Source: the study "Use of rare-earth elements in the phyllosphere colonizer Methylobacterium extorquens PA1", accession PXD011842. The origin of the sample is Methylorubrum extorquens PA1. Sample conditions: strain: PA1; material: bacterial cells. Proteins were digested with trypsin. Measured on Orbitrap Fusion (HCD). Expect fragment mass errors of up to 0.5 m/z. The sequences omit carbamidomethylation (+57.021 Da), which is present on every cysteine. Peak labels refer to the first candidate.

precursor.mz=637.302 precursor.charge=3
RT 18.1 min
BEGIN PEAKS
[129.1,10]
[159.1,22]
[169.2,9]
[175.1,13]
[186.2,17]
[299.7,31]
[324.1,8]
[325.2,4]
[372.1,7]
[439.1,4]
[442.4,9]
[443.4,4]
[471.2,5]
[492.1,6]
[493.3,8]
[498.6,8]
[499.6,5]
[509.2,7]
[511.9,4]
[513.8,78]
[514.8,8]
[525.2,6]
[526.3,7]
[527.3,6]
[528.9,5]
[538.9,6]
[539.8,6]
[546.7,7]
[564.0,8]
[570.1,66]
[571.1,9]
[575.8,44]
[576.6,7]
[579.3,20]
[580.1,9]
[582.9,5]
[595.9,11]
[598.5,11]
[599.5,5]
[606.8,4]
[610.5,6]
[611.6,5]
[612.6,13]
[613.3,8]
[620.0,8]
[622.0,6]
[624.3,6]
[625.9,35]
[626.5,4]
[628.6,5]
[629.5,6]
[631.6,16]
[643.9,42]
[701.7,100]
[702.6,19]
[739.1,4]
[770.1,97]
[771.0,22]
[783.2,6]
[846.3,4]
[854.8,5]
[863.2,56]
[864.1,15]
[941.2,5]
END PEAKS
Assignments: 701.7 [y13^2+], 770.1 [y14^2+], 513.8 [y14^3+], 863.2 [y15^2+], 575.8 [y15^3+], 643.9 [y12^2+], 299.7 [y5^2+], 159.1 [imm(W)], 579.3 [y11^2+], 186.2 [b2], 631.6 [p-18^3+], 175.1 [y1], 598.5 [y5], 442.4 [y4], 169.2 [b2-17], 493.3 [y9^2+], 372.1 [b3], 509.2 [b4], 624.3 [b5], 528.9 [y10^2+]
Likeliest peptide: GQWHDETAQGSDRPVAR
Confidence in the match: near certain, 99%
Modified residues: none; Chemical formula: C79H120N28O28; Intensity explained: 59%; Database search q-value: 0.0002; Protein match: DUF2188 domain-containing protein (KEC54_01345, A0A1P8QLF0); Residues: 60-76; Species: Methylorubrum extorquens; Observed mass: 1908.884 Da; Residues whose order the peaks leave open: G1-Q2, Q9-D12, P14-A16